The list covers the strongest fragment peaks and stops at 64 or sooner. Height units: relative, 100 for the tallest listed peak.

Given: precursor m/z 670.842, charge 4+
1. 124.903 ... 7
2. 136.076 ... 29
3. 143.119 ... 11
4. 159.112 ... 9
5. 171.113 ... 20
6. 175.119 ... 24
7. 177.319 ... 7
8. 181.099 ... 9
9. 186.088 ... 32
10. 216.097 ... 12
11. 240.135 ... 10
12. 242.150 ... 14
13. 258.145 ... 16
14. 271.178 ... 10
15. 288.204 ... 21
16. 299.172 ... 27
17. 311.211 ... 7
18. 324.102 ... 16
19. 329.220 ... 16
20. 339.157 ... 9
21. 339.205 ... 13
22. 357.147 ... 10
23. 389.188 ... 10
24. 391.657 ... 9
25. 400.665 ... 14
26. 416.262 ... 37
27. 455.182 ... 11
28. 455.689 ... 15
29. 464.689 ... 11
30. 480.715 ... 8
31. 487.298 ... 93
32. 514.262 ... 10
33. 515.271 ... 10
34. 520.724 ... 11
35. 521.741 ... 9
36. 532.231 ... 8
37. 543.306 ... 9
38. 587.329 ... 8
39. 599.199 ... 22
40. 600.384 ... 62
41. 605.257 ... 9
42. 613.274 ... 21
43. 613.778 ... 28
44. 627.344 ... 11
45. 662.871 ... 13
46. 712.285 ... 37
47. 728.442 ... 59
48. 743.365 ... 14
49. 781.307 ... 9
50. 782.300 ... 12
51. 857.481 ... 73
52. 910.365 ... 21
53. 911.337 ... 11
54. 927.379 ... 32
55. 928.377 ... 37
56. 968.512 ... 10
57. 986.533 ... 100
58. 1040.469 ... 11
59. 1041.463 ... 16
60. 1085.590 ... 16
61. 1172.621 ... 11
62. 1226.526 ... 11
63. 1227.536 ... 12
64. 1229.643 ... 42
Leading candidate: YC(cam)M(ox)QLSQIQGLIGSVEEQLAQLR, probability 99%
PTMs: carbamidomethylation on C2 and oxidation on M3 | Chemical formula: C114H190N32O38S2 | Bond coverage: 16 of 22 | Taxon: Homo sapiens | Stretches of unproven order: Y1-C2, M3-Q4, S6-Q7, Q9-I12
Peaks accounted for:
136.076 → Imm-Y
143.119 → internal GL-CO
171.113 → internal GL
175.119 → y1+
186.088 → internal QG
216.097 → internal SQ
240.135 → internal IGS-H2O
242.150 → internal QL
258.145 → internal IGS
271.178 → y2-NH3+
288.204 → y2+
299.172 → internal IQG
324.102 → b2+
389.188 → internal M(ox)QL
416.262 → y3+
487.298 → y4+
543.306 → y9++
599.199 → b4+
600.384 → y5+
662.871 → y12-H2O++
712.285 → b5+
728.442 → y6+
781.307 → b6-H2O+
782.300 → b6-NH3+
857.481 → y7+
927.379 → b7+
928.377 → b7+ isotope
968.512 → y8-H2O+
986.533 → y8+
1040.469 → b8+
1085.590 → y9+
1172.621 → y10+
1229.643 → y11+

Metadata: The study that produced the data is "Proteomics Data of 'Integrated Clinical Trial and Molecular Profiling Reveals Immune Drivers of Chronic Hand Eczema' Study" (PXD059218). Material from Homo sapiens was analysed. The sample: material: skin. The peptides result from digestion with trypsin. Spectra were acquired by HCD fragmentation; the instrument was Orbitrap Exploris 480.